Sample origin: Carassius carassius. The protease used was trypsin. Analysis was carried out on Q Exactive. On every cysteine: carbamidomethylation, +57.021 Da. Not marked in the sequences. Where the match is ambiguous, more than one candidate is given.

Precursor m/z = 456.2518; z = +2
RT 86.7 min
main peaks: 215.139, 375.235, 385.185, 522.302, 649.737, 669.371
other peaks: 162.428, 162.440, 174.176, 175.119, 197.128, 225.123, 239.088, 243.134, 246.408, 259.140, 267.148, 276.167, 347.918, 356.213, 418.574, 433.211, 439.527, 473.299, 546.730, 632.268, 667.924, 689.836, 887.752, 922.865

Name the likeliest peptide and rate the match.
{"ELFFVTR": "99%"}

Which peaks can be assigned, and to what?
175.119 (y1), 215.139 (a2), 225.123 (b2-H2O), 243.134 (b2), 259.140 (y2-NH3), 276.167 (y2), 375.235 (y3), 522.302 (y4), 669.371 (y5)

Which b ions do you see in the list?
b2.

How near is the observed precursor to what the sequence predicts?
Referenced to the computed m/z of 456.2529, the error is -2.4 ppm.

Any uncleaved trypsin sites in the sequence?
Missed cleavages: none.